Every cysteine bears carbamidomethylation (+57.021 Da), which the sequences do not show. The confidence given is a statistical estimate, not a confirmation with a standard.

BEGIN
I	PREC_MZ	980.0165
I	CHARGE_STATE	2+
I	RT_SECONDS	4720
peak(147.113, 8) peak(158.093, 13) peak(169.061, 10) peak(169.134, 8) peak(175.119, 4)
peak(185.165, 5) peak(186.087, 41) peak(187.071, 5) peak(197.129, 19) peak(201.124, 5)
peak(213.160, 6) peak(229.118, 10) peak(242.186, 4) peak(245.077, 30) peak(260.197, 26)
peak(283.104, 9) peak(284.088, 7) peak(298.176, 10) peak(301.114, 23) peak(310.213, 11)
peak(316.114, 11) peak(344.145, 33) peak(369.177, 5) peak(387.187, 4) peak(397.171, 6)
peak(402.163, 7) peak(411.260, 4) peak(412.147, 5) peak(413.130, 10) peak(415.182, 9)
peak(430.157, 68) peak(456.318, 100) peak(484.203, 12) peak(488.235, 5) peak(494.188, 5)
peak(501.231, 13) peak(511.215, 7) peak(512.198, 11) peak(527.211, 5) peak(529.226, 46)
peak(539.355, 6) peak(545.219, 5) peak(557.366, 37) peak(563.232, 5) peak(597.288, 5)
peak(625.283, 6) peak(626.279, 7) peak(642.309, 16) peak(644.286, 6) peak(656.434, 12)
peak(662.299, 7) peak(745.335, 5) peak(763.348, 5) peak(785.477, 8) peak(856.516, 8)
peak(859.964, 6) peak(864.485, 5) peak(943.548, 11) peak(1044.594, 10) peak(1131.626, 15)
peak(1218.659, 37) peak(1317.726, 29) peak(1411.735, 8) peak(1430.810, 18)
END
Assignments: 147.113 [y1], 158.093 [a2], 169.061 [b2-NH3], 169.134 [int. PV-CO], 185.165 [int. VI-CO], 186.087 [b2], 187.071 [int. AD], 197.129 [int. PV], 201.124 [int. VT], 213.160 [int. VI], 229.118 [int. EV], 242.186 [y2-H2O], 245.077 [int. DE], 260.197 [y2], 283.104 [b3-H2O], 284.088 [b3-NH3], 298.176 [int. VTP], 301.114 [b3], 310.213 [int. PVI], 316.114 [int. ADE], 344.145 [int. DEV], 387.187 [int. SAEV], 402.163 [a4], 411.260 [int. TPVI], 412.147 [b4-H2O], 413.130 [b4-NH3], 415.182 [int. ADEV], 430.157 [b4], 456.318 [y4], 501.231 [a5], 511.215 [b5-H2O], 512.198 [b5-NH3], 529.226 [b5], 539.355 [y5-H2O], 557.366 [y5], 625.283 [b6-NH3], 642.309 [b6], 656.434 [y6], 785.477 [y7], 856.516 [y8], 943.548 [y9], 1044.594 [y10], 1131.626 [y11], 1218.659 [y12], 1317.726 [y13], 1430.810 [y14]
Shortlist:
1) NADEVIVSSTSAEVTPVIK, probability 99%
Modified residues: none; Mass error: -1.2 ppm; Explained intensity: 88%; Backbone bonds with an ion: 16 of 18; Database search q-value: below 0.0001; Species: Staphylococcus aureus; Measured neutral mass: 1958.018 Da

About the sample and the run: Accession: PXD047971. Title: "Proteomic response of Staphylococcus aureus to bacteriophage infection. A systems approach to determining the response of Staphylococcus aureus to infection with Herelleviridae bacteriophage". The sample was sourced from Staphylococcus aureus. Recorded for this sample: strain: SA191REV (sequence type 239); material: cells; medium: LB. Peptides were generated by digestion with trypsin. The instrument in this experiment was Q Exactive HF.